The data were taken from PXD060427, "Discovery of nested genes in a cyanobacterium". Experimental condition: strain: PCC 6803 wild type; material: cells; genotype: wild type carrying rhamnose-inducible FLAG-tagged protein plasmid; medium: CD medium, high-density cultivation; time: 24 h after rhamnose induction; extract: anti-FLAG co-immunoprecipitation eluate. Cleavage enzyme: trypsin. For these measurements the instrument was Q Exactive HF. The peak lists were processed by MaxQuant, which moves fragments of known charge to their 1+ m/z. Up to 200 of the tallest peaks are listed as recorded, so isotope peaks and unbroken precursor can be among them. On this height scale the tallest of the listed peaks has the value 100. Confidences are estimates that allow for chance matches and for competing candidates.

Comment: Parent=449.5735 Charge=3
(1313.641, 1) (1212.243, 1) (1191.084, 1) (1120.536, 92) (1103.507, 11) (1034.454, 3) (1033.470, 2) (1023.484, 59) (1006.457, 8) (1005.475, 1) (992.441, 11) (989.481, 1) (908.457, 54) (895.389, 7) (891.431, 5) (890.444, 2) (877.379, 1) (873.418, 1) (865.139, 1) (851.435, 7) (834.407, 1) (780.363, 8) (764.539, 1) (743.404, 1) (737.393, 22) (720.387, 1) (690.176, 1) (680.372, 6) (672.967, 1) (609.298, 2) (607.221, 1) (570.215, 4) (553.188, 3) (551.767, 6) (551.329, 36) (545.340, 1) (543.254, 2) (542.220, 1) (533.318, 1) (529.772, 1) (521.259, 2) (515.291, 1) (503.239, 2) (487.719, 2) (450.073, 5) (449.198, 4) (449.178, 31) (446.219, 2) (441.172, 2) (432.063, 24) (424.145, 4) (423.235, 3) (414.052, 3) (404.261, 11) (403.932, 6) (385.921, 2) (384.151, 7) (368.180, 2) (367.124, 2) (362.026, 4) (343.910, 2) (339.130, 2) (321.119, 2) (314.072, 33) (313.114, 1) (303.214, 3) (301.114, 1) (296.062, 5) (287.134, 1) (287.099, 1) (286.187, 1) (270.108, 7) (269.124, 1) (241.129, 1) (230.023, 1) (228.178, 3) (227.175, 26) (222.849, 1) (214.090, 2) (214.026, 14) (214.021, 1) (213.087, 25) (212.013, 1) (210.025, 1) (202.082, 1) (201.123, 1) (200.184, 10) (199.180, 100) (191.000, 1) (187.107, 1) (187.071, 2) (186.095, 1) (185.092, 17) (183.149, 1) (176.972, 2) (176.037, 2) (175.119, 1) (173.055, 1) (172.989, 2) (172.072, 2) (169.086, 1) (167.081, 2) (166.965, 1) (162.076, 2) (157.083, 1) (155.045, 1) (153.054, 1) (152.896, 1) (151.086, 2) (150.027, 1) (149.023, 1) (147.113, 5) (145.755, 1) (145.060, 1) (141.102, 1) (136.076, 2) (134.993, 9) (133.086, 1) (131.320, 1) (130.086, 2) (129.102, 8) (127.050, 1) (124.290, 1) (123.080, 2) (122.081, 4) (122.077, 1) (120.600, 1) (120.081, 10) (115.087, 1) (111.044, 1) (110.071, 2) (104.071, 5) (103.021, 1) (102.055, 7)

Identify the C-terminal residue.
Lysine, K.

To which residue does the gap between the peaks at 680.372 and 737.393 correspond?
The separation is 57.021, consistent with glycine (G) at residue mass 57.021.

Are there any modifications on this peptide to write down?
None to report.

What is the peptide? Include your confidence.
LLPDGNGEFTRK (very strong, 99%)

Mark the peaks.
E immonium: 102.055
F immonium: 120.081
y1-18: 129.102
y1-17: 130.086
int DG-28: 145.060
y1: 147.113
int GN: 172.072
int DG: 173.055
int PD-28: 185.092
int PD-28 isotope: 186.095
int GE: 187.071
a2: 199.180
a2 isotope: 200.184
int PD: 213.087
int PD isotope: 214.090
b2: 227.175
b2 isotope: 228.178
int PDG: 270.108
y2-17: 286.187
int DGN: 287.099
int NGE: 301.114
y2: 303.214
int PDGN: 384.151
y3: 404.261
int PDGNG: 441.172
y8-17^2+: 446.219
y9-18^2+: 503.239
y4-18: 533.318
y4: 551.329
y10-18^2+: 551.767
int PDGNGE: 570.215
y5: 680.372
y6: 737.393
y7-17: 834.407
y7: 851.435
y8-18: 890.444
y8-17: 891.431
y8: 908.457
y9-18: 1005.475
y9-17: 1006.457
y9: 1023.484
y10-17: 1103.507
y10: 1120.536

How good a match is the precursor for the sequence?
The m/z calculates to 449.5736, so the error is -0.3 ppm.

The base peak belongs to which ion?
m/z 199.180 corresponds to a2, i.e. the first 2 residues (LL), charge 1+, minus CO.

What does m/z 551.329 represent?
m/z 551.329 is labelled y4, which refers to the last 4 residues (FTRK), charge 1+.

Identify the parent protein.
Peroxiredoxin sll1621 (sll1621, P73728), residues 103 to 114.